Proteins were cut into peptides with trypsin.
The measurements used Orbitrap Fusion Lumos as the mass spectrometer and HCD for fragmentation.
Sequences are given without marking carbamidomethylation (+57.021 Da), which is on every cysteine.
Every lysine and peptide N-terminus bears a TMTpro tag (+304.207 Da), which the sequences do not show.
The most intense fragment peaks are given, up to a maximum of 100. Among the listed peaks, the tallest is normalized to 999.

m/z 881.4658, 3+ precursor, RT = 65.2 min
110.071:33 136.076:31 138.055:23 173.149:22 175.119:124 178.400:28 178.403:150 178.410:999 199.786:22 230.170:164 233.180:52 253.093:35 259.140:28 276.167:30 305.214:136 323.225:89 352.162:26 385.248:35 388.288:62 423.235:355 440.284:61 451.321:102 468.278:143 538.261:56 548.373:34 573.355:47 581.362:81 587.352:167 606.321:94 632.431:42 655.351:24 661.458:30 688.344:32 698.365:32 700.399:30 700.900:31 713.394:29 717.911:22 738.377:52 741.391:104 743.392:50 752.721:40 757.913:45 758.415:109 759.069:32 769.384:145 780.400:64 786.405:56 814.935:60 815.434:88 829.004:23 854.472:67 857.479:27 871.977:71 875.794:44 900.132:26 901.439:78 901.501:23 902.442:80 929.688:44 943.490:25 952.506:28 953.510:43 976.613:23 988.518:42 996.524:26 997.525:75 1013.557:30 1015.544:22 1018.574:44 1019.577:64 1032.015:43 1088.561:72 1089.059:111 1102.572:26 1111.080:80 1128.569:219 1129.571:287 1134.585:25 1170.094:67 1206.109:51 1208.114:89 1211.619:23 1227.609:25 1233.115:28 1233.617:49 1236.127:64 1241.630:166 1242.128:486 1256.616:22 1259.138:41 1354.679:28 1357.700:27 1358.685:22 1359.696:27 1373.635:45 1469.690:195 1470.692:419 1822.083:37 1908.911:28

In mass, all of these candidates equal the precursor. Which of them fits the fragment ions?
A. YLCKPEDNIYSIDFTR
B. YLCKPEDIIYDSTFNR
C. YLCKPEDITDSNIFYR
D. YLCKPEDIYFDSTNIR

Candidate A, YLCKPEDNIYSIDFTR. In terms of matched b and y ions, the counts are 16 for A, 9 for B, 9 for C and 9 for D.

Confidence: 0.99
Marked peaks: y1+ +R (175.119), y2+ +T (276.167), y3+ +F (423.235), y4+ +D (538.261), y6+ +SI (738.377), y7+ +Y (901.439), y9+ +NI (1128.569), y12+ +PED (1469.690), b1+ +Y (468.278), b2+ +L (581.362), b3+ +C (741.391), b4++ +K (587.352), b6++ +PE (700.399), b7++ +D (757.913), b8++ +N (814.935), b11++ +IYS (996.524), y2-NH3+ (259.140), a1+ (440.284), a3+ (713.394), parent-NH3+++ (875.794), imm. Y (136.076), tag ion (305.214), b6++ isotope (700.900), b8++ isotope (815.434), y7+ isotope (902.442), y9+ isotope (1129.571)